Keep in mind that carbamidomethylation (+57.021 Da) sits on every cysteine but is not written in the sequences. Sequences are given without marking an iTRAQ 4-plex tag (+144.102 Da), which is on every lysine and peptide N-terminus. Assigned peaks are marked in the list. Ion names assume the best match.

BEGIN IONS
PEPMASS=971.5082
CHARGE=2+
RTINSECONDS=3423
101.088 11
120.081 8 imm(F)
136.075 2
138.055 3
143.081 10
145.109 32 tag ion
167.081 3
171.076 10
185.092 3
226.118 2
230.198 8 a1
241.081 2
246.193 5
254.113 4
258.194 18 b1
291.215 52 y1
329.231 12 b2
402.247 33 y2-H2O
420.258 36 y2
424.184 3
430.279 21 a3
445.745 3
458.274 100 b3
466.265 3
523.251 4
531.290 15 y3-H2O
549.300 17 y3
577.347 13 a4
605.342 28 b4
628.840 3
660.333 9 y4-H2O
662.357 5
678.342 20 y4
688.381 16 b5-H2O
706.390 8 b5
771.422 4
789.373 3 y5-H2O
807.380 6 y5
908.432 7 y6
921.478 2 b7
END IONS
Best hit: IAEFTTNLTEEEEK
Conf.: 0.90
Competing matches: none in contention
Modifications: only the fixed ones; Formula: C79[13C]6H136N18[15N]2O31; Monoisotopic mass: 1940.9822 Da; Precursor mass error: +10.1 ppm; Backbone bonds with an ion: 12 of 13; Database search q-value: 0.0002; Protein match: Myosin-9 (MYH9, P35579); Residues: 1001-1014

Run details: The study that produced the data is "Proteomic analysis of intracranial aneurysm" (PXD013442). The sample derives from Homo sapiens. Recorded for this sample: material: brain vessel tissue; groups in itraq mix: control and three intracranial aneurysm subgroups (pooled). Protease: trypsin. The instrument in this experiment was LTQ Orbitrap; ions were fragmented by HCD.